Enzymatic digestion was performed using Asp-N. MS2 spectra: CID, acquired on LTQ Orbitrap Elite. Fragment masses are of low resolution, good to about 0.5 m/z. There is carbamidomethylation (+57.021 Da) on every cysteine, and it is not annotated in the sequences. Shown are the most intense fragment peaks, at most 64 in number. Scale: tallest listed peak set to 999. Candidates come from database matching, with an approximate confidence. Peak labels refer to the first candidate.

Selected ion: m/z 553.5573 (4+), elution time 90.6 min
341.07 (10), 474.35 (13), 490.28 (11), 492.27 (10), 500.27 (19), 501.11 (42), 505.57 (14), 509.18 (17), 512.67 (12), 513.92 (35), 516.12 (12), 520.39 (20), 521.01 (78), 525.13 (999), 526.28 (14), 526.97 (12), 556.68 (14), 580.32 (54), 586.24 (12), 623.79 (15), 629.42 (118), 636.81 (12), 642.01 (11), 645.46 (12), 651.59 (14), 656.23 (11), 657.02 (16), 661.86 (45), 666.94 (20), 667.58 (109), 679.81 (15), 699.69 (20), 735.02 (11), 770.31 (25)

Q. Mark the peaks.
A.
  525.13 y9²⁺
  770.31 y13²⁺
  513.92 y13³⁺
  580.32 y15³⁺ +AK
  629.42 y16³⁺ +F
  520.39 y4-H2O

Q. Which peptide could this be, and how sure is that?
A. DPNFAKAYVRKAQALFMLK
Estimated confidence: very high

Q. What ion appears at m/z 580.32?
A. The signal at m/z 580.32 is annotated y15³⁺: the last 15 residues (AKAYVRKAQALFMLK), charge 3+.

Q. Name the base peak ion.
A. At m/z 525.13: y9²⁺, corresponding to the last 9 residues (KAQALFMLK), charge 2+.

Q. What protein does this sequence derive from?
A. Heat shock protein sti1 homolog (sti1, Q9USI5), residues 463 to 481.

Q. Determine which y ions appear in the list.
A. y9, y13, y15 and y16.